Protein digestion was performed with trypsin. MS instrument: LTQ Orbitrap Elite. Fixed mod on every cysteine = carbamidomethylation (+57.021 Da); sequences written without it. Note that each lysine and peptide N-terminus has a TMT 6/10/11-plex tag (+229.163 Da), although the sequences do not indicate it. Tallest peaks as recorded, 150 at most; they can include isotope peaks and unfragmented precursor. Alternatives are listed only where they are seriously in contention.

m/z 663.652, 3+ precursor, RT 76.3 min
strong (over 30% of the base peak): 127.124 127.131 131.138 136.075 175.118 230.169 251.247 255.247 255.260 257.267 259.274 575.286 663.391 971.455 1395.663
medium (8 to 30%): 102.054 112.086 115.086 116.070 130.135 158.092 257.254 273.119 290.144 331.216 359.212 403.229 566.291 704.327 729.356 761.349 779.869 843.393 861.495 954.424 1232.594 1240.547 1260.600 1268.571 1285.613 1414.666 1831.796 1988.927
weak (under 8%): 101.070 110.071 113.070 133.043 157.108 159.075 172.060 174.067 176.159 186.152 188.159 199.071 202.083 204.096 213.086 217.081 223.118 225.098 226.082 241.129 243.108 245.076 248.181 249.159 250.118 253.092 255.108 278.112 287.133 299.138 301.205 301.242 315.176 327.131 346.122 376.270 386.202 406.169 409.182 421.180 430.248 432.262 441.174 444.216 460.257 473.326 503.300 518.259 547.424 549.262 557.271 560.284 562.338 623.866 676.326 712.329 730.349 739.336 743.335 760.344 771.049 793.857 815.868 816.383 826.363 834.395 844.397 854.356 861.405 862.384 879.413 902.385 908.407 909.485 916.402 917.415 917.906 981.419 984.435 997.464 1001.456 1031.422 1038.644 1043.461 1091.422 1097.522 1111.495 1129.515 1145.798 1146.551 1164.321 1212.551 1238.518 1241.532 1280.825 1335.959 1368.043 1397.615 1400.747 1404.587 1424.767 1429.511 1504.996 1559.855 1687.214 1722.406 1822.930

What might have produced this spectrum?
ETDEGTRQNYYLDR
ID confidence: very strong

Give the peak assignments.
175.118 [y1] | 290.144 [y2] | 403.229 [y3] | 566.291 [y4] | 729.356 [y5] | 843.393 [y6] | 971.455 [y7] | 1285.613 [y10] | 1414.666 [y11] | 815.868 [y13^2] | 359.212 [b1] | 460.257 [b2] | 575.286 [b3] | 704.327 [b4] | 761.349 [b5] | 1146.551 [b8] | 1260.600 [b9] | 712.329 [b10^2] | 793.857 [b11^2] | 157.108 [y1-18] | 158.092 [y1-17] | 273.119 [y2-17] | 386.202 [y3-17] | 549.262 [y4-17] | 826.363 [y6-17] | 954.424 [y7-17] | 557.271 [b3-18] | 743.335 [b5-18] | 331.216 [a1] | 432.262 [a2] | 159.075 [GT internal] | 199.071 [TD-18 internal] | 217.081 [TD internal] | 243.108 [QN internal] | 245.076 [DE internal] | 250.118 [NY-28 internal] | 278.112 [NY internal] | 299.138 [YY-28 internal] | 315.176 [GTR internal] | 327.131 [YY internal] | 346.122 [TDE internal] | 406.169 [QNY internal] | 441.174 [NYY internal] | 444.216 [EGTR internal] | 101.070 [Imm-Q] | 102.054 [Imm-E] | 112.086 [Imm-R-17] | 136.075 [Imm-Y] | 230.169 [tag ion] | 127.124 [reporter] | 127.131 [reporter] | 130.135 [reporter] | 131.138 [reporter] | 844.397 [y6+i]

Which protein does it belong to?
Uncharacterized protein (MGAL_10B069471, A0A8B6C1E0), residues 153 to 166.

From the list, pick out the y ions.
y1, y2, y3, y4, y5, y6, y7, y10, y11 and y13.